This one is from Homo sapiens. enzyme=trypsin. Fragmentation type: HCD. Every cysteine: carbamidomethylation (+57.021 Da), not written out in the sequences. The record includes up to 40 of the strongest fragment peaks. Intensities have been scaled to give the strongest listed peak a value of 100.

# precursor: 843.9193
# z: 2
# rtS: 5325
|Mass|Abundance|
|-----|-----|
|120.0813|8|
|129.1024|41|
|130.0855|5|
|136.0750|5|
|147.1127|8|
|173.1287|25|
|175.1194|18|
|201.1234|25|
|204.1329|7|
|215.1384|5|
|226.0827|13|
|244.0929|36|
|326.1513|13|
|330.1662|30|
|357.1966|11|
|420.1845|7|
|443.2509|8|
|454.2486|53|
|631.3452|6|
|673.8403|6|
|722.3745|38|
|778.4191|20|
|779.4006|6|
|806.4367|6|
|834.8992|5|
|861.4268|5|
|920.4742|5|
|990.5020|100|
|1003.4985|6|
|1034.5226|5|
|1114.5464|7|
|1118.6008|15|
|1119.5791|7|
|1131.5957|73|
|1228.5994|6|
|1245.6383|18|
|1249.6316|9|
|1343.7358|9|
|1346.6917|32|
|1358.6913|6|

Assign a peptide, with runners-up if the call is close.
ENPPMKPDFSQLQR (prob. 0.99)

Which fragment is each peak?
y8 = 990.5020, internal-PPMK = 454.2486, y12 2+ = 722.3745, b2 = 244.0929, y11 = 1346.6917, y6 = 778.4191, y1 = 175.1194, y9 = 1118.6008, b2-H2O = 226.0827, internal-PPM = 326.1513, internal-PMK = 357.1966, y10 = 1249.6316, imm. F = 120.0813, b4-H2O = 420.1845, y13 2+ = 779.4006, y5 = 631.3452, y11 2+ = 673.8403, precursor-H2O 2+ = 834.8992
Apparently also in the isolation window: SLELNPNNSTAMLRK, 2+, precursor 844.44. Ions: y1 = 147.1127, b2 = 201.1234, b3 = 330.1662, b4 = 443.2509, y10 = 1131.5957, y11 = 1245.6383